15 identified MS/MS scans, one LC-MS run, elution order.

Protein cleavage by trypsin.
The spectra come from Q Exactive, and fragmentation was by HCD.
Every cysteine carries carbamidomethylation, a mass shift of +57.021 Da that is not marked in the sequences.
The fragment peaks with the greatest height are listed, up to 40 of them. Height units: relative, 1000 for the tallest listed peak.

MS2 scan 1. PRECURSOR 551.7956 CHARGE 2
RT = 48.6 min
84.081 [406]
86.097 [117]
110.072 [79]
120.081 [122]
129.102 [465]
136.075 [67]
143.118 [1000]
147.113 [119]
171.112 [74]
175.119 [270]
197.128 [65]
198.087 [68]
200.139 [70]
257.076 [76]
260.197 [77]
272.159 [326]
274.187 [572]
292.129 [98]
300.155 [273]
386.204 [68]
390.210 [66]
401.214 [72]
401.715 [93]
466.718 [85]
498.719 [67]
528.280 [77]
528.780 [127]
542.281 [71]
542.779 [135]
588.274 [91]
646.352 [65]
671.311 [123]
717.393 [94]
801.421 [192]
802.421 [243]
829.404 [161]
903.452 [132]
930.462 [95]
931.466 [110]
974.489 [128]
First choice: KAADATGVDVR, probability 0.99
Error: -1.1 ppm; Explained intensity: 31%; Backbone bonds with an ion: 6 of 10; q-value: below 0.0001; Measured neutral mass: 1101.577 Da; Residues whose order the peaks leave open: A3-D4, T6-D9
Labelled peaks: imm K-NH3 (84.081); y1 (175.119); b2 (200.139); y2 (274.187); b4 (386.204); y5-NH3 (528.280); y6 (646.352); y7 (717.393); b9 (829.404); y9 (903.452); y10 (974.489)

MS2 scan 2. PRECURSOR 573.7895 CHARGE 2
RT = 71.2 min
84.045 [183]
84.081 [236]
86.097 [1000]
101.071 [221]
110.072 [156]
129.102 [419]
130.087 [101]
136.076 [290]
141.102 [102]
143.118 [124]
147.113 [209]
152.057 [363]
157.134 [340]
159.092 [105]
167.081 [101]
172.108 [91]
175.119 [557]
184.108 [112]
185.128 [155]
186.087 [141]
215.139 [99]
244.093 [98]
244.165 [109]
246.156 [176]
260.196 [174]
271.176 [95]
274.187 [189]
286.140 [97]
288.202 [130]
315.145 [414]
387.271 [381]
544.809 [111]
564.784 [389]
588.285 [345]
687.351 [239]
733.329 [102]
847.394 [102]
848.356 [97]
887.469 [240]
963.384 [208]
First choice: QMSLVNNNAR, probability 0.99
Error: +2.9 ppm; Explained intensity: 38%; Backbone bonds with an ion: 5 of 9; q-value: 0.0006; Measured neutral mass: 1145.564 Da; Residues whose order the peaks leave open: Q1-M2, S3-L4
Labelled peaks: imm Q-NH3 (84.045); imm L/I (86.097); a1 (101.071); y1 (175.119); y2 (246.156); p-H2O++ (564.784); y5 (588.285); y6 (687.351); y8 (887.469)

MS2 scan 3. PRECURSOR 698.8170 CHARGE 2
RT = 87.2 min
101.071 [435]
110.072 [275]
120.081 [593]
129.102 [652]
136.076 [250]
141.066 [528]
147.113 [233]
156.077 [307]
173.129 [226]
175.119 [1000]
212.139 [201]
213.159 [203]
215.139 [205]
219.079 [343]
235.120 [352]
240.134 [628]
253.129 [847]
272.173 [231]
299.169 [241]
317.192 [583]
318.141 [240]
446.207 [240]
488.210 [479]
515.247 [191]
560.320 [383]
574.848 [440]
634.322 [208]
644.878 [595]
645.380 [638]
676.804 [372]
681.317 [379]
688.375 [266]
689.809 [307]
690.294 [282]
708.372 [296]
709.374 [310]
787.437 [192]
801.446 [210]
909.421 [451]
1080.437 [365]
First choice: TRDDWYQDAAR, probability 0.90
Error: +1.9 ppm; Explained intensity: 27%; Backbone bonds with an ion: 3 of 10; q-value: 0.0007; Measured neutral mass: 1395.619 Da; Residues whose order the peaks leave open: T1-D4, W5-D8
Labelled peaks: imm Q (101.071); imm Y (136.076); y1 (175.119); y3 (317.192); y7-H2O++ (446.207); b4 (488.210); p-H2O++ (689.809); y7 (909.421); b8 (1080.437)

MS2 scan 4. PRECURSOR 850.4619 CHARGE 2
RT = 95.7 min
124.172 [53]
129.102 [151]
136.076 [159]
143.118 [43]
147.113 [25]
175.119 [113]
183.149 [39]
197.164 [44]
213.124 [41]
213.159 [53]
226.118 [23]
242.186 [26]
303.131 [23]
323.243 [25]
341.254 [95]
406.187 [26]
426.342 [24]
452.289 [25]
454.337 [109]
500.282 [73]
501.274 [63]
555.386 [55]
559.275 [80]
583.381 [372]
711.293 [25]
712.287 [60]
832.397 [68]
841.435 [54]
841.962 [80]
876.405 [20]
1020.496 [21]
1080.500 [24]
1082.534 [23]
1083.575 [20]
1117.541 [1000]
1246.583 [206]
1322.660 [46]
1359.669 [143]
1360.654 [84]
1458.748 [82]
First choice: KLVLEPGTQQTVACR, probability 0.99
Error: +0.3 ppm; Explained intensity: 66%; Backbone bonds with an ion: 7 of 14; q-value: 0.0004; Measured neutral mass: 1698.909 Da; Residues whose order the peaks leave open: K1-L2, G7-V12, A13-C14
Labelled peaks: y1 (175.119); internal LV (213.159); b2 (242.186); b3-H2O (323.243); b3 (341.254); y3 (406.187); a4 (426.342); b4 (454.337); a5 (555.386); y10++ (559.275); b5 (583.381); y9 (1020.496); y10 (1117.541); y11 (1246.583); y12 (1359.669); y13 (1458.748)

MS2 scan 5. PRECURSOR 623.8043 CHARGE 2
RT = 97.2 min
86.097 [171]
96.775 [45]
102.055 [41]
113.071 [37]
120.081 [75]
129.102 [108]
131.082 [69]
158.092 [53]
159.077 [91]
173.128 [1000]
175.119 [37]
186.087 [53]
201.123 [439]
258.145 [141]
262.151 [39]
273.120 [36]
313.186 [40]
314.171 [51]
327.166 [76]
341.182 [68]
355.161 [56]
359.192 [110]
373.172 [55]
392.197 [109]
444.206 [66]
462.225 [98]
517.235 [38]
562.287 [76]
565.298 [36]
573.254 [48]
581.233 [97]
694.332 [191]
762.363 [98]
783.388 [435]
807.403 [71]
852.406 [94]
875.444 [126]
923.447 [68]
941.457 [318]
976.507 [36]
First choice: ADGPVLIGM(ox)DSR, probability 0.90
Error: -6.6 ppm; Explained intensity: 12%; Backbone bonds with an ion: 4 of 11; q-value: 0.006; Measured neutral mass: 1245.594 Da; Residues whose order the peaks leave open: A1-V5, G8-D10
Labelled peaks: imm L/I (86.097); y1-NH3 (158.092); a2 (159.077); y1 (175.119); y2 (262.151); y5-CH4SO (517.235); y5 (581.233); y7 (807.403)

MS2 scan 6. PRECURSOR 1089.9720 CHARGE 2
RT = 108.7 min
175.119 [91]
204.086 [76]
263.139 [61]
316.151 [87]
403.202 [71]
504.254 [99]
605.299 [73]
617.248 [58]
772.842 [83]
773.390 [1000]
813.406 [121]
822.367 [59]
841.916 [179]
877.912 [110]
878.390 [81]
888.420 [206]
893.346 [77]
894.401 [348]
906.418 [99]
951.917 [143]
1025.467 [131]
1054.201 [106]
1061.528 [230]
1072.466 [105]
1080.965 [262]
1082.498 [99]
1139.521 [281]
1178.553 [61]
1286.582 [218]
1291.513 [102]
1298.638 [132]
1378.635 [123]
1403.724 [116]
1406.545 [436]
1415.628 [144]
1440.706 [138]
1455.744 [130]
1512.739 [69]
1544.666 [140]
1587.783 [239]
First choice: FEDGSVEEFGGHDPATTNNR, probability 0.99
Error: +2.0 ppm; Explained intensity: 66%; Backbone bonds with an ion: 15 of 19; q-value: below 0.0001; Measured neutral mass: 2177.929 Da; Residues whose order the peaks leave open: F1-E2, G4-S5, P14-A15
Labelled peaks: y1 (175.119); internal SVE (316.151); y3 (403.202); y4 (504.254); y5 (605.299); b6-H2O (617.248); y14++ (772.842); y7 (773.390); y15++ (822.367); y8 (888.420); b8 (893.346); y17++ (894.401); y18++ (951.917); y9 (1025.467); p-H2O++ (1080.965); y10 (1082.498); y11 (1139.521); y12 (1286.582); b12 (1291.513); b13 (1406.545); y13 (1415.628); y14 (1544.666)

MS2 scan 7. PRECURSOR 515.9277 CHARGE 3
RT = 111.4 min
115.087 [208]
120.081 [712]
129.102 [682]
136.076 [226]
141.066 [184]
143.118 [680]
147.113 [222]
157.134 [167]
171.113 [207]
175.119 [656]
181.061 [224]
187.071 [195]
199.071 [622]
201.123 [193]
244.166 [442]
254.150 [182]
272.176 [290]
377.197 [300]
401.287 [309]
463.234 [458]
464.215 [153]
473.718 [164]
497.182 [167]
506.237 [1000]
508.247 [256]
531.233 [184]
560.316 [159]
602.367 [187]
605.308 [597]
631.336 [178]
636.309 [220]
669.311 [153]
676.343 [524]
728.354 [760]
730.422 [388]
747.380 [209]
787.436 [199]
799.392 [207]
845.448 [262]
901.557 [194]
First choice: GLKNEADAAAVEAMR, probability 0.99
Error: -0.3 ppm; Explained intensity: 39%; Backbone bonds with an ion: 8 of 14; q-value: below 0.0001; Measured neutral mass: 1544.761 Da; Residues whose order the peaks leave open: G1-L2, K3-D7, A13-M14
Labelled peaks: a2 (143.118); b2 (171.113); y1 (175.119); y3 (377.197); y4 (506.237); y5 (605.308); y6 (676.343); b7 (728.354); y7 (747.380); b8 (799.392)

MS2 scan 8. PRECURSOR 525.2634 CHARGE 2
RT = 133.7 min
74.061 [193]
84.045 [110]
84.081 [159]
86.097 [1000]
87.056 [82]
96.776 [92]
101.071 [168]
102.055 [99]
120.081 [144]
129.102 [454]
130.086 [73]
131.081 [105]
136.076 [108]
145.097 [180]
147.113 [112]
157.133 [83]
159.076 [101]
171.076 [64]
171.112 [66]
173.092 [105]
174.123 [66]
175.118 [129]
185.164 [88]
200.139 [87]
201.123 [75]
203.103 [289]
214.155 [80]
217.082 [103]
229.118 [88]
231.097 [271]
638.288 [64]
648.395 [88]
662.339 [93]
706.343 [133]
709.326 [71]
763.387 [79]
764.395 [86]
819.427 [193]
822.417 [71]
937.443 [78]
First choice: TELADMLEK, probability 0.90
Error: +1.1 ppm; Explained intensity: 54%; Backbone bonds with an ion: 3 of 8; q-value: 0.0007; Measured neutral mass: 1048.512 Da; Residues whose order the peaks leave open: T1-E2, A4-E8
Labelled peaks: a1 (74.061); imm E-H2O (84.045); imm K-NH3 (84.081); imm L/I (86.097); imm E (102.055); y1-H2O (129.102); y1-NH3 (130.086); y1 (147.113); a2 (203.103); b2 (231.097); y6 (706.343); y7 (819.427)

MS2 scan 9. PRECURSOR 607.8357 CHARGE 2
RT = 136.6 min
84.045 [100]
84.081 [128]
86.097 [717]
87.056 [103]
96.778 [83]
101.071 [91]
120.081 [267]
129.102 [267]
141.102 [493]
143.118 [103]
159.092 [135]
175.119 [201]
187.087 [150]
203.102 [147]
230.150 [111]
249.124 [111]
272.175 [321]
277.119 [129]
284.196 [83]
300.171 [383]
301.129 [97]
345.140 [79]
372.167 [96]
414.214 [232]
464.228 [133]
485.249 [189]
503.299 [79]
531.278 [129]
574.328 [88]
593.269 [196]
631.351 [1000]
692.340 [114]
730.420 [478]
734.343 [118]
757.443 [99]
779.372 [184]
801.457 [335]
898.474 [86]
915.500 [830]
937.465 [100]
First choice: LWNAVGATLNR, probability 0.99
Error: +0.1 ppm; Explained intensity: 60%; Backbone bonds with an ion: 6 of 10; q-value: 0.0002; Measured neutral mass: 1213.657 Da; Residues whose order the peaks leave open: L1-W2, A7-N10
Labelled peaks: imm L/I (86.097); imm N (87.056); imm W (159.092); y1 (175.119); a2 (272.175); b2 (300.171); internal WN (301.129); internal WNA (372.167); b3 (414.214); b4 (485.249); y5 (574.328); y6 (631.351); y7 (730.420); y8 (801.457); y9-NH3 (898.474); y9 (915.500)
Likely also present: TKLPDLNCTSVESAMR/3 at m/z 607.97, with b2 (230.150); y4 (464.228); y5 (593.269); y6 (692.340); y7 (779.372)

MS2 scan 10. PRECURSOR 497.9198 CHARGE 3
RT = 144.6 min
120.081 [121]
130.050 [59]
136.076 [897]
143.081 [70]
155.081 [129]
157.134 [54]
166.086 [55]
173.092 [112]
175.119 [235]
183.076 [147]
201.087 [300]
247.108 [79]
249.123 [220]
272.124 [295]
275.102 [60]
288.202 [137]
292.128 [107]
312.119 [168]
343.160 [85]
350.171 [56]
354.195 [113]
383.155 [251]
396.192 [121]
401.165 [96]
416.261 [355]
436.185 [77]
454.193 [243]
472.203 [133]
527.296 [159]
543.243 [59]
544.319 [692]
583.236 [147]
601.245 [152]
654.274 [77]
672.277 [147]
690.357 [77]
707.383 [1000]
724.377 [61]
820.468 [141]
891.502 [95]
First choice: EAEAAEALYQQIR, probability 0.99
Error: +0.7 ppm; Explained intensity: 85%; Backbone bonds with an ion: 10 of 12; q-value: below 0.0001; Measured neutral mass: 1490.738 Da; Residues whose order the peaks leave open: E1-A2, E3-A4
Labelled peaks: imm Y (136.076); internal AA (143.081); a2 (173.092); y1 (175.119); b2-H2O (183.076); b2 (201.087); internal AEA (272.124); y2 (288.202); internal YQ (292.128); b3-H2O (312.119); internal AEAA (343.160); y5++ (354.195); b4-H2O (383.155); b4 (401.165); y3 (416.261); b5-H2O (454.193); b5 (472.203); y4-NH3 (527.296); y4 (544.319); b6-H2O (583.236); b6 (601.245); b7-H2O (654.274); b7 (672.277); y5-NH3 (690.357); y5 (707.383); y6 (820.468); y7 (891.502)

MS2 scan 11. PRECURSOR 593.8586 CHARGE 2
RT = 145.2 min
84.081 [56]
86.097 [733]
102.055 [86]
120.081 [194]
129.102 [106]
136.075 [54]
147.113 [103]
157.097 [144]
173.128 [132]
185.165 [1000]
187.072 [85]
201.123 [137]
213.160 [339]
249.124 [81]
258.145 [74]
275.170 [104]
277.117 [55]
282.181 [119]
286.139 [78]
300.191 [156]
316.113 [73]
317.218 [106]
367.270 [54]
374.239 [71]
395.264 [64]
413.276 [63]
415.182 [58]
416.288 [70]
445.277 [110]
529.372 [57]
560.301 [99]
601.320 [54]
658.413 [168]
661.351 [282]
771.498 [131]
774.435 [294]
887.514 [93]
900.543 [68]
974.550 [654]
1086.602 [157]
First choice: VISLLTDAVQK, probability 0.99
Error: +4.8 ppm; Explained intensity: 74%; Backbone bonds with an ion: 9 of 10; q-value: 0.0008; Measured neutral mass: 1185.703 Da; Residues whose order the peaks leave open: V1-I2
Labelled peaks: imm K-NH3 (84.081); imm L/I (86.097); y1-H2O (129.102); y1 (147.113); internal IS-CO (173.128); a2 (185.165); internal DA (187.072); internal IS (201.123); b2 (213.160); y2-NH3 (258.145); y2 (275.170); b3-H2O (282.181); b3 (300.191); y3 (374.239); b4-H2O (395.264); b4 (413.276); y4 (445.277); y5 (560.301); y6 (661.351); y7 (774.435); y8 (887.514); y9 (974.550)
Likely also present: VGEEIEIVGIK/2 at m/z 593.34, with b2 (157.097); b3 (286.139); y3 (317.218); b4 (415.182); y4 (416.288); y5 (529.372); y6 (658.413); y7 (771.498); y8 (900.543); y10 (1086.602)

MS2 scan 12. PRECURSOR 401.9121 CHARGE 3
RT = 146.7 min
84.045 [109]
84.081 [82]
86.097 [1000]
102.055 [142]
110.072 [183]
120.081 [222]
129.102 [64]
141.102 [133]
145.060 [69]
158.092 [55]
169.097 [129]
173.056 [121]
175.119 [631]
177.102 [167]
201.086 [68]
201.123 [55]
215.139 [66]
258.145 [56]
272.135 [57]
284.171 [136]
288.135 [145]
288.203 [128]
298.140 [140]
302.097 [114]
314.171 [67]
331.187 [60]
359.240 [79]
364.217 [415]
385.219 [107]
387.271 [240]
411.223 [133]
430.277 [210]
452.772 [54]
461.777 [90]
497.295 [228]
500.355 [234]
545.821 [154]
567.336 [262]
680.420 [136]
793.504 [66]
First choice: IPAELIHALAR, probability 0.99
Error: +0.8 ppm; Explained intensity: 70%; Backbone bonds with an ion: 9 of 10; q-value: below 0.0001; Measured neutral mass: 1202.714 Da; Residues whose order the peaks leave open: L9-A10
Labelled peaks: imm E-H2O (84.045); imm L/I (86.097); imm E (102.055); imm H (110.072); internal PA-CO (141.102); y1-NH3 (158.092); internal PA (169.097); y1 (175.119); internal AE (201.086); y5++ (284.171); internal PAE (298.140); internal AEL (314.171); y3 (359.240); y10+++ (364.217); b4 (411.223); y4 (430.277); y8-H2O++ (452.772); y8++ (461.777); y9++ (497.295); y10++ (545.821); y5 (567.336); y6 (680.420); y7 (793.504)

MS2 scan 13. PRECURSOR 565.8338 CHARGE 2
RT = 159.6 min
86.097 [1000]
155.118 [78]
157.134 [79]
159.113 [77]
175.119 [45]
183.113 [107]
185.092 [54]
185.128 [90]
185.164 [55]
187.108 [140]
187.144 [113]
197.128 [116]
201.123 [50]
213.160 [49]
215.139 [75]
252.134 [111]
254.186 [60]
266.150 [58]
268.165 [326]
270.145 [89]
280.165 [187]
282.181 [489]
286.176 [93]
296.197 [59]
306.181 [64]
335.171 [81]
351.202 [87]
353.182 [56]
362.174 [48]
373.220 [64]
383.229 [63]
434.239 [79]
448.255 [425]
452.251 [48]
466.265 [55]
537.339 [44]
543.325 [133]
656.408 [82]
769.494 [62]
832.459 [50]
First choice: TLM(ox)LLGIPTR, probability 0.99
Error: +0.1 ppm; Explained intensity: 41%; Backbone bonds with an ion: 6 of 9; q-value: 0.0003; Measured neutral mass: 1129.653 Da; Residues whose order the peaks leave open: T1-L2, G6-I7, P8-T9
Labelled peaks: imm L/I (86.097); y1 (175.119); a2 (187.144); b2-H2O (197.128); b2 (215.139); internal GIP (268.165); b3 (362.174); y3 (373.220); y5 (543.325); y6 (656.408); y7 (769.494)

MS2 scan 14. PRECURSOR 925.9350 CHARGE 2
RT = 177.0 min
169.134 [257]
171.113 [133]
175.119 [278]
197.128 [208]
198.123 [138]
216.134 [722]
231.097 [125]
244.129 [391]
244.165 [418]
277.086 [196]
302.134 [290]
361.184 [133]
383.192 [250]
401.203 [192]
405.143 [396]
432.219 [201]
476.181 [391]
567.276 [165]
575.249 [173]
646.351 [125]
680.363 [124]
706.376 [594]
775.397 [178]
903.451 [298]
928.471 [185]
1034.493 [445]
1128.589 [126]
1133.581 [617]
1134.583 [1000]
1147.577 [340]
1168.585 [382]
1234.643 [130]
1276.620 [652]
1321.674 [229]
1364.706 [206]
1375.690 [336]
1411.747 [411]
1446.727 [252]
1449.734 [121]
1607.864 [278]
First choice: M(ox)EQAVELMQETLAADR, probability 0.99
Error: +0.2 ppm; Explained intensity: 36%; Backbone bonds with an ion: 12 of 15; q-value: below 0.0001; Measured neutral mass: 1849.855 Da; Residues whose order the peaks leave open: M1-E2, T11-L12, A14-D15
Labelled peaks: y1 (175.119); b2 (277.086); y3 (361.184); b3 (405.143); y4 (432.219); b4 (476.181); b5 (575.249); y6 (646.351); y7 (775.397); y8 (903.451); y9 (1034.493); y10 (1147.577); y11 (1276.620); y12 (1375.690); y13 (1446.727)

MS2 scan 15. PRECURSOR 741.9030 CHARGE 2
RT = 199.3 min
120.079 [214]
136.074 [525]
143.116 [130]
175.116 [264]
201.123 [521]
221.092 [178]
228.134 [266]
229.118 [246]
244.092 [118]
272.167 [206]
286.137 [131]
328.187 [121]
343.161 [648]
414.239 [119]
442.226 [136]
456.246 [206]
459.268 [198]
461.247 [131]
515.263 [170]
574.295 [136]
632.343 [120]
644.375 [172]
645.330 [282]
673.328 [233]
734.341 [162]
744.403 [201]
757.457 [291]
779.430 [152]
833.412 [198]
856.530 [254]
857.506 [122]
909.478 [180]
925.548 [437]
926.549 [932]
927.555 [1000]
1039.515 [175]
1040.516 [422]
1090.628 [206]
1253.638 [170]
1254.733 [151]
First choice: YGATYAVLDILQR, probability 0.99
Error: +2.4 ppm; Explained intensity: 29%; Backbone bonds with an ion: 7 of 12; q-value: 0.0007; Measured neutral mass: 1481.791 Da; Residues whose order the peaks leave open: Y1-G2, A3-T4, D9-Q12
Labelled peaks: imm Y (136.074); y1 (175.116); b2 (221.092); internal VLD (328.187); y5 (644.375); y6 (757.457); y7 (856.530); y8 (927.555); y9 (1090.628)